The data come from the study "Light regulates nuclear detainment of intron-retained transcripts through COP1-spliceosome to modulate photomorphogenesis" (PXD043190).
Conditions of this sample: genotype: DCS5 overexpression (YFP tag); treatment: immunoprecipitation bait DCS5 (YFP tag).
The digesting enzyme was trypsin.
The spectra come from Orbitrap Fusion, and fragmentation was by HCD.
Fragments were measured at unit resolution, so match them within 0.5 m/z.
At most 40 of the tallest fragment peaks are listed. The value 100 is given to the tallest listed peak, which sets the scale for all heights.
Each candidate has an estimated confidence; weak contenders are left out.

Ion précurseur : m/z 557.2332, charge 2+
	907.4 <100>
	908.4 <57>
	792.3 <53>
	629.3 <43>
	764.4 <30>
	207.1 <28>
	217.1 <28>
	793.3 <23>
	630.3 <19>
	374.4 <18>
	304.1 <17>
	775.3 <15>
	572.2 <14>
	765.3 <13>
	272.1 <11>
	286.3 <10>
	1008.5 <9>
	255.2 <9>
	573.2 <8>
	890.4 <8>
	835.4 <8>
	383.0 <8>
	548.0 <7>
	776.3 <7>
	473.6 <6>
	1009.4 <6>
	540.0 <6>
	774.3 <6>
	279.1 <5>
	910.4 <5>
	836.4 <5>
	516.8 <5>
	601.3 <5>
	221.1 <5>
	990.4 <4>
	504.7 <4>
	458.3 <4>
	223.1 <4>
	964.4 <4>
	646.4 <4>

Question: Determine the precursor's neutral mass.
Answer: Evaluating 2 × (m/z − 1.00728) gives 1112.452 Da.

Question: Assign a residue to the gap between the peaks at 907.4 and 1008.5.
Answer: Observed difference: 101.1. Matching residue: threonine (T). Residue mass: 101.0.

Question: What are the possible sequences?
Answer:
1) DRWNGYDTS - very strong, 99%

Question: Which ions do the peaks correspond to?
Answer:
207.1,y2+
272.1,b2+
458.3,b3+
572.2,b4+
629.3,b5+
792.3,b6+
907.4,b7+
1008.5,b8+
504.7,b8++
304.1,y3-H2O+
255.2,b2-NH3+
774.3,b6-H2O+
775.3,b6-NH3+
890.4,b7-NH3+
990.4,b8-H2O+
601.3,a5+
630.3,b5+ iso1
776.3,b6-NH3+ iso1
793.3,b6+ iso1
908.4,b7+ iso1
1009.4,b8+ iso1

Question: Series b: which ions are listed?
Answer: b2, b3, b4, b5, b6, b7 and b8.

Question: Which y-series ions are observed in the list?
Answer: y2.

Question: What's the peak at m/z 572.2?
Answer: m/z 572.2, ion b4+, the first 4 residues (DRWN), charge 1+.

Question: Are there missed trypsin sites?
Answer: Cleavage did not occur after R2; the total is 1.